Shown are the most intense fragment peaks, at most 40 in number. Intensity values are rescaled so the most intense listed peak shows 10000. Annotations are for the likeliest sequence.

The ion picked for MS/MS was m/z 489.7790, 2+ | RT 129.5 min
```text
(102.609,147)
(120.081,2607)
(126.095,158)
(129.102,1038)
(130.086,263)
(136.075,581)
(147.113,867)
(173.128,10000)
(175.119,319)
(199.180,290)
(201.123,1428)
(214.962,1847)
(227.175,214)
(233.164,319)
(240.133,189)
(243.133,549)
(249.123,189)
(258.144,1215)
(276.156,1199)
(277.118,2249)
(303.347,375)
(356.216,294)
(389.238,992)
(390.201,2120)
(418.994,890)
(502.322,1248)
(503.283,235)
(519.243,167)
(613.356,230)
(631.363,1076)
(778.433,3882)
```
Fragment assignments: 147.113 y1; 276.156 y2; 389.238 y3; 502.322 y4; 631.363 y5; 778.433 y6; 201.123 b2; 129.102 y1-18; 130.086 y1-17; 258.144 y2-18; 613.356 y5-18; 173.128 a2; 199.180 LI-28 internal; 227.175 LI internal; 243.133 EL internal; 249.123 FE-28 internal; 277.118 FE internal; 356.216 ELI internal; 390.201 LFE internal; 503.283 LFEL internal; 120.081 imm(F)
Possible peptides: {"SLFELIEK": "firm, 99%"}
Modifications: none
Molecular formula: C46H75N9O14
Mass error: +0.1 ppm
Share of listed intensity explained: 87%
Bonds covered: 6 of 7
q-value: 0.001
Observed mass: 977.543 Da
Stretches of unproven order: S1-L2

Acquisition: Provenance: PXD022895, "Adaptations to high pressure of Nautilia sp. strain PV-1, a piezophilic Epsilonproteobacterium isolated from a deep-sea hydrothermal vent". The origin of the sample is Nautilia sp. PV-1. Conditions of this sample: strain: PV-1; material: cells; genome: NZ_CP026530. Peptides were generated by digestion with trypsin. Acquisition instrument: Q Exactive HF.